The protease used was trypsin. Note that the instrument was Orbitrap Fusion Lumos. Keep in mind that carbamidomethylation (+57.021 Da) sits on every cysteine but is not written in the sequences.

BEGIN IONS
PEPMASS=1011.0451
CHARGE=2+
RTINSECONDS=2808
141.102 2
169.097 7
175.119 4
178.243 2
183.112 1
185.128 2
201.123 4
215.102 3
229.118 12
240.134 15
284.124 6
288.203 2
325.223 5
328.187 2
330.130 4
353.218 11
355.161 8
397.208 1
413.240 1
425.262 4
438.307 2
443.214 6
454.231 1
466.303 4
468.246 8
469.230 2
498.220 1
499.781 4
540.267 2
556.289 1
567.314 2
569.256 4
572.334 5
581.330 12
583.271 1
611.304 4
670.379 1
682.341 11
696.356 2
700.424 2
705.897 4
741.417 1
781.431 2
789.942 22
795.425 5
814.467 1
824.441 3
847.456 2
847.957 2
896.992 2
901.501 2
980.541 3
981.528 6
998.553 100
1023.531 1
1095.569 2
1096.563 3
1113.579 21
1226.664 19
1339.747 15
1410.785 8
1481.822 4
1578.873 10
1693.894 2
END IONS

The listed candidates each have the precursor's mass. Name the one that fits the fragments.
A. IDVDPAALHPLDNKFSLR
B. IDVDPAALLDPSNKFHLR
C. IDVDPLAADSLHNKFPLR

The answer is IDVDPAALLDPSNKFHLR, option B. b and y ions matched in the spectrum: 21 for A, 29 for B and 15 for C.

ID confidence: 0.99
Labelled peaks: 141.102 is int(PA-CO) | 169.097 is int(PA) | 175.119 is y1 | 185.128 is int(AL) | 201.123 is a2 | 215.102 is int(DV) | 229.118 is b2 | 240.134 is int(PAA) | 284.124 is int(DPA) | 288.203 is y2 | 328.187 is b3 | 330.130 is int(DVD) | 353.218 is int(PAAL) | 355.161 is int(DPAA) | 413.240 is int(ALLD) | 425.262 is y3 | 443.214 is b4 | 466.303 is int(PAALL) | 540.267 is b5 | 572.334 is y4 | 581.330 is int(PAALLD) | 611.304 is b6 | 670.379 is y11 2+ | 682.341 is b7 | 700.424 is y5 | 705.897 is y12 2+ | 741.417 is y13 2+ | 781.431 is y14-NH3 2+ | 789.942 is y14 2+ | 795.425 is b8 | 814.467 is y6 | 847.456 is y15 2+ | 847.957 is y15 2+ M+1 | 896.992 is y16 2+ | 901.501 is y7 | 980.541 is y8-H2O | 981.528 is y8-NH3 | 998.553 is y8 | 1023.531 is b10 | 1095.569 is y9-H2O | 1096.563 is y9-NH3 | 1113.579 is y9 | 1226.664 is y10 | 1339.747 is y11 | 1410.785 is y12 | 1481.822 is y13 | 1578.873 is y14 | 1693.894 is y15